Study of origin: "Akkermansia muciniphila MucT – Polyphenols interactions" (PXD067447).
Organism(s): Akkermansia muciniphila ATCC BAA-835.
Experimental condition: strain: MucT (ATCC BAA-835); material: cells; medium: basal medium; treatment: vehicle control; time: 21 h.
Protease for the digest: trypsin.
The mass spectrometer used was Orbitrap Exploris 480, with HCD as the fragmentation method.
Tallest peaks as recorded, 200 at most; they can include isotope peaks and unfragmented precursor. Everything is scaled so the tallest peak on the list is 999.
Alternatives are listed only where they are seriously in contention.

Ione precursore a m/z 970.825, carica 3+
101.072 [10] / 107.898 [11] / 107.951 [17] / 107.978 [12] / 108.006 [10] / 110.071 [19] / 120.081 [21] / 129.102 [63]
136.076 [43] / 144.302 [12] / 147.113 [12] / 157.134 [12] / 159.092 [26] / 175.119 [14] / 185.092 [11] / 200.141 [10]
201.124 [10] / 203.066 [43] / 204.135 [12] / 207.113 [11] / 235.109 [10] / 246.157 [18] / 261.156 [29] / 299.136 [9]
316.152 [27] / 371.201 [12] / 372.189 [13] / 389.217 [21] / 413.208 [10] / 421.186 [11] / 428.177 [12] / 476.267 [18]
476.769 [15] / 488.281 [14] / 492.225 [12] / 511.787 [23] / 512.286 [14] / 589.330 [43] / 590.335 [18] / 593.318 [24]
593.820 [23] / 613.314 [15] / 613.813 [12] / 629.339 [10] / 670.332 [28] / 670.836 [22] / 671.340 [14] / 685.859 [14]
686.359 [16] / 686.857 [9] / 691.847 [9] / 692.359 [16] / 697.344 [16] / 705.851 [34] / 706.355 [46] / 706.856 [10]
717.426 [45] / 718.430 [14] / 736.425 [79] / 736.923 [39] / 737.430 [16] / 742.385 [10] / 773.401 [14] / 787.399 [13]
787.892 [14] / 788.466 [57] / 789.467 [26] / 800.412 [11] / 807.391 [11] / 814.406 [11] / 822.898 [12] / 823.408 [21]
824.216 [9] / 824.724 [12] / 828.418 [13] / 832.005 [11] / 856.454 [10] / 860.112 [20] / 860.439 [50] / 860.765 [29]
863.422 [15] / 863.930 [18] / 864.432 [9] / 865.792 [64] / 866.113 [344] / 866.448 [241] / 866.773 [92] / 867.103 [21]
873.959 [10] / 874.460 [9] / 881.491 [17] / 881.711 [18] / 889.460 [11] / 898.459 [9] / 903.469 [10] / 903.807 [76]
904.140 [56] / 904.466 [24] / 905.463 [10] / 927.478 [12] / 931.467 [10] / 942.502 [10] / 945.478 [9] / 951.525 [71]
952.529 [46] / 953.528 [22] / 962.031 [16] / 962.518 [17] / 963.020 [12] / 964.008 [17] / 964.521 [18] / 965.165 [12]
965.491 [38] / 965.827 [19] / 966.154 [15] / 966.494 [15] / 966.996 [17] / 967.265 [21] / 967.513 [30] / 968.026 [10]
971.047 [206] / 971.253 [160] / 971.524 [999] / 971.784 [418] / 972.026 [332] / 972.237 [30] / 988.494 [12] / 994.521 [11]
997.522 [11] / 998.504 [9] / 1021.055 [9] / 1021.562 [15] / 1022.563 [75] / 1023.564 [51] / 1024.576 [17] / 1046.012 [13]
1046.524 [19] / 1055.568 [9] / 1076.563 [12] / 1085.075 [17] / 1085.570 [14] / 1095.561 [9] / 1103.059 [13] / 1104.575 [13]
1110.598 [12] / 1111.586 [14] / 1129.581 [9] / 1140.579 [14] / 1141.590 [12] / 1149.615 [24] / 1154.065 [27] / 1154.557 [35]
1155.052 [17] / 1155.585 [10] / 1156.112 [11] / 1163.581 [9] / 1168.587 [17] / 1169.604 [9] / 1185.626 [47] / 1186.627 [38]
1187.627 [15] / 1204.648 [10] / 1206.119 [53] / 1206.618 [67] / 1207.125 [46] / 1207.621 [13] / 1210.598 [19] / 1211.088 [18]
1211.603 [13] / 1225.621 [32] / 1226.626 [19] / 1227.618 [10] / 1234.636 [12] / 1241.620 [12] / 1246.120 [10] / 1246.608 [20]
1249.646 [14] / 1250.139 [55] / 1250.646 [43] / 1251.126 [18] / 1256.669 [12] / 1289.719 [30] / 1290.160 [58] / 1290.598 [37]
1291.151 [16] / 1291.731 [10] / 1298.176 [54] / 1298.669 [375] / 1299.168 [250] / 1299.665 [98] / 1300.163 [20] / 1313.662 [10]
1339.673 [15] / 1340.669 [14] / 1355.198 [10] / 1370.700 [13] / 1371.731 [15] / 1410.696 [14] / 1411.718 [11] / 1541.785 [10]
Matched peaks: y1 +K 147.11, y2 +G 204.14, y3 +G 261.16, y4 +Q 389.22, y5 +V 488.28, y6 +T 589.33, y7 +K 717.43, y8 +A 788.47, y9 +Y 951.53, y9++ 476.27, y10 +A 1022.56, y10++ 511.79, y11 +Y 1185.63, y11++ 593.32, y12 +A 1256.67, y13 +N 1370.70, y13++ 685.86, y18++ 964.01, y22++ 1206.12, y23++ +S 1249.65, y24++ +P 1298.18, y25+++ +I 903.47, b2 +SD 203.07, b3 +I 316.15, b4 +P 413.21, b10 1140.58, b11 +T 1241.62, b16++ 863.42, y1-H2O 129.10, y4-NH3 372.19, y11-NH3 1168.59, prec-NH3+++ 965.17, internal PSN 299.14, internal PSNE 428.18, immonium Q 101.07, immonium Y 136.08, y9++ 13C 476.77, y10++ 13C 512.29, y6 13C 590.34, y11++ 13C 593.82, y13++ 13C 686.36, y13++ 13C2 686.86, y7 13C 718.43, y8 13C 789.47, b16++ 13C 863.93, b16++ 13C2 864.43, y9 13C 952.53, y9 13C2 953.53, prec-NH3+++ 13C 965.49, prec-NH3+++ 13C2 965.83, prec-NH3+++ 13C3 966.15, y10 13C 1023.56, y10 13C2 1024.58, b10 13C 1141.59, y11 13C 1186.63, y11 13C2 1187.63, y22++ 13C 1206.62, y22++ 13C2 1207.13, y22++ 13C3 1207.62
Interpretation: SDIPSNEQIRTALDNAYAYAKTVQGGK (99%)
Modified residues: none; Formula: C125H200N36O44; Calculated mass: 2909.4519 Da; Matched intensity: 21%; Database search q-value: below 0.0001; Source protein: Glutaminase (glsA, B2UL96); Location: 2-28; Protein's organism: Akkermansia muciniphila